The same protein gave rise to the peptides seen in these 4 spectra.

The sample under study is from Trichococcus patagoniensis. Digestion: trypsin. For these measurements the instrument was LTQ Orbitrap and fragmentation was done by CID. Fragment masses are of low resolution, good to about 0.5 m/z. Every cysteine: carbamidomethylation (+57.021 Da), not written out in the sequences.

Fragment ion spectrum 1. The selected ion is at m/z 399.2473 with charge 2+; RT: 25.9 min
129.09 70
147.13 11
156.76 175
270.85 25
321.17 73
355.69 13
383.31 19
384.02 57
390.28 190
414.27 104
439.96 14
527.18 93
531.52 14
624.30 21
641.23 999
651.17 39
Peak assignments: 414.27 [y4] | 527.18 [y5] | 641.23 [y6] | 321.17 [y6^2] | 156.76 [b2] | 270.85 [b3] | 384.02 [b4] | 651.17 [b7] | 624.30 [y6-NH3] | 390.28 [precursor-H2O^2]
Candidate peptides:
* GVNLPGIK, probability 99%

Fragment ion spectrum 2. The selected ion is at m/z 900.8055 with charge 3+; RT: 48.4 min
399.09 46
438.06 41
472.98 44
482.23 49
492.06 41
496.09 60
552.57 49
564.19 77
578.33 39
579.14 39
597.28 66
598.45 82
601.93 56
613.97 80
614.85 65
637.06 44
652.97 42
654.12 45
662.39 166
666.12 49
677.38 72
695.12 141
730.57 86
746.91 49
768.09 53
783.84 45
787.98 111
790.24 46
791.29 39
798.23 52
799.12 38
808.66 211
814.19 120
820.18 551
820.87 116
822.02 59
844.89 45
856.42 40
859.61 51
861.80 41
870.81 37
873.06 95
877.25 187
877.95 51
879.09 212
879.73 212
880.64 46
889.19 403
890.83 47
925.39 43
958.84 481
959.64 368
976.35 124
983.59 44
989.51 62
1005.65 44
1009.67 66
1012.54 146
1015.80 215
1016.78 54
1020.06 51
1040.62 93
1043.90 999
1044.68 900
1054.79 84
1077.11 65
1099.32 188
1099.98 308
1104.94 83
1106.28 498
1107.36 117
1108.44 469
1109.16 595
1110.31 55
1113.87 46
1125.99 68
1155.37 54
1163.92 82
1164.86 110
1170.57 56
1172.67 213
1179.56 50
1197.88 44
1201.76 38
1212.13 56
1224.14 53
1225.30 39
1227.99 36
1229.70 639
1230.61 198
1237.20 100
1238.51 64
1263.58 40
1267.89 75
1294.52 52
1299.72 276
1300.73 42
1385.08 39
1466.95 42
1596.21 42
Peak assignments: 492.06 [y4] | 662.39 [y6] | 877.25 [y8] | 976.35 [y9] | 730.57 [y13^2] | 787.98 [y14^2] | 958.84 [y17^2] | 1015.80 [y18^2] | 1043.90 [y19^2] | 1108.44 [y20^2] | 1172.67 [y21^2] | 1229.70 [y22^2] | 820.18 [y22^3] | 613.97 [b5] | 1020.06 [b18^2] | 1104.94 [b20^2] | 1227.99 [b22^2] | 1263.58 [b23^2] | 654.12 [b6-NH3] | 1163.92 [y21-NH3^2 or y21-H2O^2]
Candidate peptides:
* IENQEGLDNIDEILKVSQGLM(ox)VAR, probability 99%

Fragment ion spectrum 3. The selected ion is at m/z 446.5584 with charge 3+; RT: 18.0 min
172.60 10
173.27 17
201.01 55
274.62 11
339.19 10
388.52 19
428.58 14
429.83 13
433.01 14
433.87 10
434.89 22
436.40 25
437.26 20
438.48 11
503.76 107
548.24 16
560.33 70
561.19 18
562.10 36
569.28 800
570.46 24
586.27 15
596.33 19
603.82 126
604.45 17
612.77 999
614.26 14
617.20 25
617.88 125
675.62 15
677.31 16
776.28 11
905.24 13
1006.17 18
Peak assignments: 503.76 [y9^2] | 569.28 [y10^2] | 612.77 [y11^2] | 201.01 [b2] | 562.10 [b5] | 560.33 [y10-H2O^2] | 603.82 [y11-H2O^2]
Candidate peptides:
* ISMTEVEGTKDK, probability 99%

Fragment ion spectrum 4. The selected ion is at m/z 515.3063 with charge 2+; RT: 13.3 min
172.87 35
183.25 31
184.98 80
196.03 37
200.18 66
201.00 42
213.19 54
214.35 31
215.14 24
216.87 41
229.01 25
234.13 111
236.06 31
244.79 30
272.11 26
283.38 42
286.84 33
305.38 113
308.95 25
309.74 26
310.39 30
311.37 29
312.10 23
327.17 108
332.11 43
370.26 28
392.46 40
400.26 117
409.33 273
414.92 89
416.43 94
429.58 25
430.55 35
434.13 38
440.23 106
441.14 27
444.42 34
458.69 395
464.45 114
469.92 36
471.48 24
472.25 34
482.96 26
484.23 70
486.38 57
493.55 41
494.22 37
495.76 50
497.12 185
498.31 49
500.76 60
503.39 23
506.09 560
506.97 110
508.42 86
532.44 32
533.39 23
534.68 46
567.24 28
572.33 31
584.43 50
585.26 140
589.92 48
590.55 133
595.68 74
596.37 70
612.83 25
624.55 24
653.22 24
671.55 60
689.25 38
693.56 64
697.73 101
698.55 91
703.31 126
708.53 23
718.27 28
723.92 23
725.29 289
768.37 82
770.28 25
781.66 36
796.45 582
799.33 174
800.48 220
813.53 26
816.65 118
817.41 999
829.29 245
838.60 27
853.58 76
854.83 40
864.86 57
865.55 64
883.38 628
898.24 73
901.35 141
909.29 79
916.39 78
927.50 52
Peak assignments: 234.13 [y2] | 434.13 [y4] | 703.31 [y6] | 817.41 [y7] | 409.33 [y7^2] | 916.39 [y8] | 458.69 [y8^2] | 213.19 [b2] | 327.17 [b3] | 440.23 [b4] | 596.37 [b5] | 725.29 [b6] | 796.45 [b7] | 883.38 [b8] | 572.33 [y5-H2O] | 800.48 [y7-NH3] | 865.55 [b8-H2O] | 506.09 [precursor-H2O^2] | 441.14 [b4 isotope]
Candidate peptides:
* IVNIREASK, probability 99%

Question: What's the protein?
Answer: Pyruvate kinase (C8U37_10753, A0A2T5ILI6).

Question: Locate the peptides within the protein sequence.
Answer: IVNIREASK (47-55), ISMTEVEGTKDK (92-103), GVNLPGIK (157-164), IENQEGLDNIDEILKVSQGLMVAR (221-244).

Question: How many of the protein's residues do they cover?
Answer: 53/585 residues (9%).